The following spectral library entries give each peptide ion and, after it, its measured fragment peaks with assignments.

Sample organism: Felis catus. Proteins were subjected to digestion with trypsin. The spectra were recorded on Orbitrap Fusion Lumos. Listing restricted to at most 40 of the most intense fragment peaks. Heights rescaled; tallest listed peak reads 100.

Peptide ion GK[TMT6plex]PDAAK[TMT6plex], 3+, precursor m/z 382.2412
mz 110.071 intens 13
mz 175.119 intens 8
mz 178.230 intens 6
mz 213.087 intens 18 = internal PD
mz 221.154 intens 14
mz 230.170 intens 60 = tag ion
mz 242.657 intens 9
mz 242.675 intens 6
mz 256.673 intens 10 = b3^2
mz 259.195 intens 5
mz 278.194 intens 24
mz 287.192 intens 22
mz 291.184 intens 24
mz 304.218 intens 20
mz 305.181 intens 23 = b4-H2O^2
mz 314.187 intens 24 = b4^2
mz 327.195 intens 21
mz 335.708 intens 27
mz 339.707 intens 6
mz 340.699 intens 9 = b5-H2O^2
mz 349.705 intens 14 = b5^2
mz 362.222 intens 11
mz 376.276 intens 72 = y1
mz 386.259 intens 7
mz 394.229 intens 7
mz 398.262 intens 6 = b2-NH3
mz 415.287 intens 61 = b2
mz 441.266 intens 22
mz 447.313 intens 100 = y2
mz 484.308 intens 13
mz 486.321 intens 8
mz 494.296 intens 8
mz 495.276 intens 6
mz 512.303 intens 14
mz 518.349 intens 65 = y3
mz 609.356 intens 10 = b4-H2O
mz 627.366 intens 15 = b4
mz 633.377 intens 25 = y4
mz 730.431 intens 12 = y5
mz 1143.028 intens 6
P(correct): 0.99

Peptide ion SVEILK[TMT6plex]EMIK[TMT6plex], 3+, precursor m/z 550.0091
mz 102.055 intens 8 = immonium E
mz 110.071 intens 12
mz 114.091 intens 7
mz 120.081 intens 8
mz 159.113 intens 91 = a2
mz 178.241 intens 9
mz 187.107 intens 68 = b2
mz 197.129 intens 8
mz 215.139 intens 16 = internal EI-CO
mz 229.119 intens 6 = internal VE
mz 230.170 intens 68 = tag ion
mz 243.134 intens 6 = internal EI
mz 316.150 intens 55 = b3
mz 330.270 intens 7
mz 376.276 intens 78 = y1
mz 386.260 intens 22
mz 429.235 intens 11 = b4
mz 471.349 intens 16 = y2-H2O
mz 487.307 intens 14 = internal K[TMT6plex]E
mz 489.360 intens 84 = y2
mz 499.343 intens 10
mz 515.306 intens 7
mz 553.854 intens 96 = y5^2
mz 584.434 intens 11 = internal ILK[TMT6plex]
mz 600.391 intens 16 = internal LK[TMT6plex]E
mz 610.396 intens 100 = y6^2
mz 620.400 intens 44 = y3
mz 666.939 intens 49 = y7^2
mz 713.475 intens 24 = internal EILK[TMT6plex]
mz 722.452 intens 10 = y8-H2O^2
mz 731.458 intens 80 = y8^2
mz 749.443 intens 48 = y4
mz 769.441 intens 7
mz 824.504 intens 8 = precursor^2
mz 842.517 intens 13
mz 949.580 intens 17
mz 1062.664 intens 7
mz 1232.742 intens 6
mz 1304.781 intens 7
mz 1305.781 intens 7
P(correct): 0.99

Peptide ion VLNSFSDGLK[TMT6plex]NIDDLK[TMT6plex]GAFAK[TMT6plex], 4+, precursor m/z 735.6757
mz 110.071 intens 7
mz 120.080 intens 10 = immonium F
mz 185.164 intens 48 = a2
mz 202.082 intens 7 = internal NS
mz 213.159 intens 17 = b2
mz 230.170 intens 31 = tag ion
mz 376.276 intens 16 = y1
mz 540.352 intens 11 = y6^2
mz 594.381 intens 9 = y3
mz 596.894 intens 52 = y7^2
mz 654.408 intens 26 = y8^2
mz 669.745 intens 26 = y12^3
mz 674.375 intens 8
mz 703.397 intens 7
mz 711.921 intens 31 = y9^2
mz 722.440 intens 18 = y5
mz 726.447 intens 77 = y14^3
mz 764.790 intens 18 = y15^3
mz 768.462 intens 13 = y10^2
mz 793.799 intens 77 = y16^3
mz 825.484 intens 21 = y11^2
mz 842.822 intens 44 = y17^3
mz 864.458 intens 12
mz 871.832 intens 53 = y18^3
mz 903.842 intens 19
mz 904.172 intens 37
mz 909.847 intens 100 = y19^3
mz 913.506 intens 7
mz 913.991 intens 11
mz 947.540 intens 12 = y20^3
mz 949.512 intens 19
mz 1010.602 intens 19
mz 1035.651 intens 10
mz 1040.596 intens 8
mz 1054.576 intens 10
mz 1111.630 intens 15
mz 1185.165 intens 13
mz 1228.682 intens 14
mz 1277.190 intens 11
mz 1285.701 intens 26
P(correct): 0.99

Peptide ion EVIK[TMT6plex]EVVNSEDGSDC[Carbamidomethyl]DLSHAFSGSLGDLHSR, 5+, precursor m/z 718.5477
mz 102.055 intens 14 = a1
mz 110.071 intens 33 = immonium H
mz 120.081 intens 20 = immonium F
mz 175.119 intens 15 = y1
mz 178.239 intens 21
mz 200.108 intens 19 = y3^2
mz 202.082 intens 13 = internal NS
mz 230.170 intens 14 = tag ion
mz 262.151 intens 24 = y2
mz 342.675 intens 23 = y6^2
mz 376.275 intens 15
mz 399.211 intens 50 = y3
mz 405.750 intens 34 = b5-H2O^2
mz 414.755 intens 35 = b5^2
mz 450.292 intens 15
mz 458.282 intens 43
mz 464.290 intens 33 = b6^2
mz 499.827 intens 21
mz 512.294 intens 53 = y4
mz 513.823 intens 15 = b7^2
mz 571.365 intens 70
mz 588.392 intens 27
mz 627.321 intens 20 = y5
mz 684.342 intens 100 = y6
mz 686.905 intens 40
mz 699.461 intens 20 = b4
mz 797.424 intens 20 = y7
mz 805.387 intens 13 = b20^3
mz 828.501 intens 23 = b5
mz 866.437 intens 13
mz 927.575 intens 19 = b6
mz 941.477 intens 19 = y9
mz 964.461 intens 32
mz 1003.464 intens 14 = b16^2
mz 1003.966 intens 20 = b16^2 M+1
mz 1028.510 intens 28 = y10
mz 1059.971 intens 22
mz 1116.978 intens 15 = y21^2
mz 1175.581 intens 29 = y11
mz 1246.619 intens 34 = y12
P(correct): 0.99

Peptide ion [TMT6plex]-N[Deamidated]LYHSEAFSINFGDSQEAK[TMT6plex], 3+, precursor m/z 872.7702
mz 110.071 intens 41 = immonium H
mz 120.081 intens 41 = immonium F
mz 136.075 intens 54 = immonium Y
mz 175.119 intens 26
mz 185.708 intens 16
mz 223.333 intens 17
mz 230.170 intens 98 = tag ion
mz 248.181 intens 23
mz 315.259 intens 18
mz 369.124 intens 41
mz 376.276 intens 55 = y1
mz 379.706 intens 29 = b4^2
mz 423.219 intens 31 = b5^2
mz 436.796 intens 18
mz 439.430 intens 21
mz 447.315 intens 23 = y2
mz 478.262 intens 19
mz 478.739 intens 46 = b6-H2O^2
mz 487.742 intens 45 = b6^2
mz 523.261 intens 86 = b7^2
mz 576.354 intens 23 = y3
mz 609.832 intens 26
mz 621.343 intens 37 = b3
mz 623.338 intens 25
mz 631.315 intens 100
mz 640.312 intens 49 = b9^2
mz 664.343 intens 21
mz 702.393 intens 21
mz 724.388 intens 25
mz 744.410 intens 38
mz 758.400 intens 43 = b4
mz 759.449 intens 34
mz 791.446 intens 53 = y5
mz 904.450 intens 22
mz 914.539 intens 19
mz 963.499 intens 46 = y7
mz 964.516 intens 20
mz 1067.523 intens 33
mz 1081.599 intens 24
mz 1110.562 intens 41 = y8
P(correct): 0.95

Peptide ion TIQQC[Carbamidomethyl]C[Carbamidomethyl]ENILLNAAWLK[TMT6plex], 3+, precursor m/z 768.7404
mz 110.071 intens 31
mz 120.081 intens 17
mz 136.076 intens 17
mz 143.118 intens 13
mz 159.092 intens 24 = immonium W
mz 171.113 intens 11
mz 173.128 intens 16
mz 181.097 intens 10
mz 187.144 intens 24 = a2
mz 201.123 intens 11
mz 215.139 intens 11 = b2
mz 228.135 intens 12 = internal NI
mz 230.170 intens 38 = tag ion
mz 286.139 intens 12
mz 299.172 intens 9 = internal LNA
mz 348.698 intens 12
mz 376.276 intens 100 = y1
mz 458.298 intens 24
mz 473.329 intens 24
mz 489.360 intens 65 = y2
mz 559.347 intens 14
mz 574.247 intens 11
mz 631.286 intens 11 = b5
mz 672.432 intens 11
mz 675.440 intens 60 = y3
mz 734.440 intens 13
mz 746.477 intens 31 = y4
mz 755.486 intens 21
mz 776.430 intens 10
mz 826.522 intens 13
mz 878.471 intens 10
mz 889.455 intens 10
mz 916.330 intens 10
mz 931.556 intens 11 = y6
mz 939.607 intens 12
mz 1035.403 intens 10
mz 1089.578 intens 14
mz 1104.574 intens 9
mz 1147.491 intens 13 = b9
mz 1380.677 intens 9
P(correct): 0.99